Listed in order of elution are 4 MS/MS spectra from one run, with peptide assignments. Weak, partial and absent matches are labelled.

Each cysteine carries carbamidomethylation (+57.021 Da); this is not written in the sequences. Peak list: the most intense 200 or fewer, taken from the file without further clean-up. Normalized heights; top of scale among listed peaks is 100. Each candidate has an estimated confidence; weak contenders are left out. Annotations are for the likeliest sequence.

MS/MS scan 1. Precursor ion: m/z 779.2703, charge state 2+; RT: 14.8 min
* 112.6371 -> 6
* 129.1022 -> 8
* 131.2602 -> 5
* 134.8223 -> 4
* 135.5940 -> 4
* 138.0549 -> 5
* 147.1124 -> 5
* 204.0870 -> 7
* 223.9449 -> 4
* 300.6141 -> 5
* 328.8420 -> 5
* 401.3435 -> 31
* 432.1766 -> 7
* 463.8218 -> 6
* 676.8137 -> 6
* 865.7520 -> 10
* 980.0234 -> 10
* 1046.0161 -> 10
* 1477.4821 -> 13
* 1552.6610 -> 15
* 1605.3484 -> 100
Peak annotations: none made
What it could be: not identified

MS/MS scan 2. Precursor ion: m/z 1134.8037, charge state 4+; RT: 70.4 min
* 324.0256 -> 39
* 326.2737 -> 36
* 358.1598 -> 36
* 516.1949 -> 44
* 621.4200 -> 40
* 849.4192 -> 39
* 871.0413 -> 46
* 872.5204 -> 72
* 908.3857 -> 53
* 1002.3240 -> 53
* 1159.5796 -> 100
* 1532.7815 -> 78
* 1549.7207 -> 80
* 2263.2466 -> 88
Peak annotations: none made
What it could be: no reliable match

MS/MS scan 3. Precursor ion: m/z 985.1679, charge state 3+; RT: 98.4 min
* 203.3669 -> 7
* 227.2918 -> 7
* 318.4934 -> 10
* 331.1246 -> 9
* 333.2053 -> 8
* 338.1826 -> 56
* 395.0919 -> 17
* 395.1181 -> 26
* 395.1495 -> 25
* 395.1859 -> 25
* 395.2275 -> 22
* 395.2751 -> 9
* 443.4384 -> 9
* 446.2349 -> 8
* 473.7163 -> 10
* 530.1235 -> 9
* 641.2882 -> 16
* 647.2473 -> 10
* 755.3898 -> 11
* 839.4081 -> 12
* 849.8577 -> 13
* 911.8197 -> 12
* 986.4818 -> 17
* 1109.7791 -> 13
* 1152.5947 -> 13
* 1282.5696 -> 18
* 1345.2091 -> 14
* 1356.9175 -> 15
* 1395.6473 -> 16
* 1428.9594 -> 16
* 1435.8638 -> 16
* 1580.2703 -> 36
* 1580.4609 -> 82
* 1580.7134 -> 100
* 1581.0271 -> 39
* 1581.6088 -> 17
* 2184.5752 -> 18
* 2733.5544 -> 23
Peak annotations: none made
What it could be: no peptide assigned

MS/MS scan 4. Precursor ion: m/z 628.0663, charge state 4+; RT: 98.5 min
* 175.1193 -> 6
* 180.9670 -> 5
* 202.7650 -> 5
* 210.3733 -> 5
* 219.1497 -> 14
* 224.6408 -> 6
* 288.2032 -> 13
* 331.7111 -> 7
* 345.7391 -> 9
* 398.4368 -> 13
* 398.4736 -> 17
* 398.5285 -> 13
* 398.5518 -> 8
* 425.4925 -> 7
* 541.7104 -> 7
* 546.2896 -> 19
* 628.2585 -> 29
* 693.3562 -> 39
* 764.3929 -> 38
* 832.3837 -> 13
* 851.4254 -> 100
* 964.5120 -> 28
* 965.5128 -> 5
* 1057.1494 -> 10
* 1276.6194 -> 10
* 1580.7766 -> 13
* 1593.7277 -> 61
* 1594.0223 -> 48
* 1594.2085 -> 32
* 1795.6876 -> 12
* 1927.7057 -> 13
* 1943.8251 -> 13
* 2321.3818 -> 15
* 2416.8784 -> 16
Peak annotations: none made
What it could be: not identified
Some peaks fit a peptide that may have been co-isolated: VFGGDLEEALSAFEELR/3 at m/z 627.98, with 175.1193 is y1, 288.2032 is y2, 546.2896 is y4, 693.3562 is y5, 764.3929 is y6, 851.4254 is y7, 964.5120 is y8

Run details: Sample species: Schistosoma mansoni. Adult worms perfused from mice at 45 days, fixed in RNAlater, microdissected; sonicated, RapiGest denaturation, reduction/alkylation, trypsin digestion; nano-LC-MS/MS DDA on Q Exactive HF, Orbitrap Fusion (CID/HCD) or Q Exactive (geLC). The protein sample was treated with trypsin for digestion.